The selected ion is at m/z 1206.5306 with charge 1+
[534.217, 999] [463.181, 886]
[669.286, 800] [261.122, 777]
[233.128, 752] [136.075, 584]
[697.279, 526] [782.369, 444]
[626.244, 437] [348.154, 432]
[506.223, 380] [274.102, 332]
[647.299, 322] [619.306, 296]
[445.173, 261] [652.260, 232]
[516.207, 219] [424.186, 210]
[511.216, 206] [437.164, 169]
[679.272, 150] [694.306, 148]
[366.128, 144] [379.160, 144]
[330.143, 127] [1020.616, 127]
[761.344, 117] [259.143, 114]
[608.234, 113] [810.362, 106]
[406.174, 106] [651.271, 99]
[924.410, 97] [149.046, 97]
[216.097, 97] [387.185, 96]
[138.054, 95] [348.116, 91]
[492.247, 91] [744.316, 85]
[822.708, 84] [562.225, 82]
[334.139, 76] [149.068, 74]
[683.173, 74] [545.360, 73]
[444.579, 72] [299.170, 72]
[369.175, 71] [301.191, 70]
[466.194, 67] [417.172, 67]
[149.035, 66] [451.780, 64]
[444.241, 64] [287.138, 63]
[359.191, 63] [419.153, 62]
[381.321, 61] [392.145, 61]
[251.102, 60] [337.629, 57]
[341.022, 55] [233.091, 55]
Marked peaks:
b2 +YP	261.12
b3 +Y	424.19
b4 +S	511.22
b5 +D	626.24
b6 +A	697.28
b7 +I	810.36
b8 +N	924.41
y3-H2O	379.16
b5-H2O	608.23
b6-H2O	679.27
a2	233.13
a6	669.29
a7	782.37
internal SDA	274.10
internal AIN	299.17
internal PYS-H2O	330.14
internal YSD-H2O	348.12
internal PYS	348.15
internal YSD	366.13
internal SDAI	387.19
internal YSDA	437.16
internal PYSD	463.18
internal PYSDA	534.22
internal PYSDAI	647.30
imm. Y	136.08
Ranked matches:
* YPYSDAINTY | firm, 99%
Mods: none
Formula: C56H75N11O19
Calculated monoisotopic mass: 1205.5241 Da
Precursor mass error: -0.6 ppm
Intensity explained: 69%
Backbone bonds with an ion: 7 of 9
Order taken from the database: Y1-P2, T9-Y10

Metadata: These peptides were analyzed without prior protease digestion. Instrument of acquisition: Orbitrap Fusion Lumos.